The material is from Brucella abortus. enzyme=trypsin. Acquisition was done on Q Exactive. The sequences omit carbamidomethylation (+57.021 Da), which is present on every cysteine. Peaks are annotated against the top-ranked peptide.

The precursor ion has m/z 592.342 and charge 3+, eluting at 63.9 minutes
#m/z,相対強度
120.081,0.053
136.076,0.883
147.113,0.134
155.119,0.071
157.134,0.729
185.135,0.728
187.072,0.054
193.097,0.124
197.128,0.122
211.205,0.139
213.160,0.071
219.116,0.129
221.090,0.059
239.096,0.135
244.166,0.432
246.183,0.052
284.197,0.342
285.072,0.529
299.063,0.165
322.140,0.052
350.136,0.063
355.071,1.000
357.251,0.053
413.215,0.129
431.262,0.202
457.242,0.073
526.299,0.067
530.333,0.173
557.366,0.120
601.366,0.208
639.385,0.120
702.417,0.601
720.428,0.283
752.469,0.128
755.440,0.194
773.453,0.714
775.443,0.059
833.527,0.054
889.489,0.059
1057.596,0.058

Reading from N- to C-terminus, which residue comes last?
Lysine, written K.

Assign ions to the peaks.
147.113 y1 +K, 246.183 y2 +V, 431.262 y4 +NA, 530.333 y5 +V, 601.366 y6 +A, 702.417 y7 +T, 773.453 y8 +A, 1057.596 y11 +GNI, 284.197 b3 +AIV, 775.443 b8, 889.489 b9 +N, 755.440 y8-H2O, 157.134 a2, 213.160 internal-IV, 322.140 internal-TGY, 136.076 imm Y

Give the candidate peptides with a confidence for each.
AIVLTGYGNIATAVNAVK, 99%

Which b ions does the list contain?
b3, b8 and b9.